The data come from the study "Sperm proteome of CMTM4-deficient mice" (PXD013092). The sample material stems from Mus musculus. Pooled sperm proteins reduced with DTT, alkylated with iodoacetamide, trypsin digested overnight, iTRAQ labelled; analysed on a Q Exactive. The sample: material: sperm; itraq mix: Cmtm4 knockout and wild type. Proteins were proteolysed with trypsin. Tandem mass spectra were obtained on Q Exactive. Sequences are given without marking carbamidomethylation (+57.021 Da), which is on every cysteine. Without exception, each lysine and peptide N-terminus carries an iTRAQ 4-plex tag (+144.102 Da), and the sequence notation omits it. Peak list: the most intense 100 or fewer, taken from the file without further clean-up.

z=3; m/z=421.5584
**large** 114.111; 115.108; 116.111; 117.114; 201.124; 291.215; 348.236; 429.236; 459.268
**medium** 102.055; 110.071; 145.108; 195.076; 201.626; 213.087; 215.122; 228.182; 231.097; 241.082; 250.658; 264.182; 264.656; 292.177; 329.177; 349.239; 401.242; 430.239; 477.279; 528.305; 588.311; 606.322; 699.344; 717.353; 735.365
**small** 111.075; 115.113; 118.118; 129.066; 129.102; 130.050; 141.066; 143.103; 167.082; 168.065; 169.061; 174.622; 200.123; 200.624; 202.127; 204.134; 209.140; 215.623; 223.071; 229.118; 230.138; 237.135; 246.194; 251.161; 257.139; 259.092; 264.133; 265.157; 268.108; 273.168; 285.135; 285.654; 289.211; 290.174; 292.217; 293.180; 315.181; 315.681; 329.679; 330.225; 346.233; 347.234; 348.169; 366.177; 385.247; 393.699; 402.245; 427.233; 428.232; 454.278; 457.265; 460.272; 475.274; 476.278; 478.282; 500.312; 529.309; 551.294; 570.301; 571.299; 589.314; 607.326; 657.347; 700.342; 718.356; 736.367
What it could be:
* FHVEEEGK (99%)
Modified residues: only the fixed ones; Molecular formula: C51[13C]6H87N13[15N]2O17; Precursor error: -1.0 ppm; Share of listed intensity explained: 91%; Precursor neutral mass: 1261.653 Da
What each peak is: 291.215 = y_1; 348.236 = y_2; 174.622 = y_2^2; 477.279 = y_3; 606.322 = y_4; 735.365 = y_5; 292.177 = b_1; 429.236 = b_2; 215.122 = b_2^2; 528.305 = b_3; 264.656 = b_3^2; 657.347 = b_4; 329.177 = b_4^2; 393.699 = b_5^2; 330.225 = y_2-18; 459.268 = y_3-18; 230.138 = y_3-18^2; 588.311 = y_4-18; 717.353 = y_5-18; 264.182 = a_1; 401.242 = a_2; 500.312 = a_3; 201.124 = VE-28 internal; 209.140 = HV-28 internal; 229.118 = VE internal; 231.097 = EE-28 internal; 237.135 = HV internal; 241.082 = EE-18 internal; 259.092 = EE internal; 348.169 = HVE-18 internal; 366.177 = HVE internal; 102.055 = imm E; 110.071 = imm H; 145.108 = tag ion; 114.111 = reporter; 115.108 = reporter; 115.113 = reporter; 116.111 = reporter; 117.114 = reporter; 111.075 = imm H isotope; 118.118 = reporter isotope; 202.127 = VE-28 internal isotope; 215.623 = b_2^2 isotope; 265.157 = b_3^2 isotope; 292.217 = y_1 isotope; 293.180 = b_1 isotope; 329.679 = b_4^2 isotope; 349.239 = y_2 isotope; 402.245 = a_2 isotope; 430.239 = b_2 isotope; 460.272 = y_3-18 isotope; 478.282 = y_3 isotope; 529.309 = b_3 isotope; 589.314 = y_4-18 isotope; 607.326 = y_4 isotope; 718.356 = y_5-18 isotope; 736.367 = y_5 isotope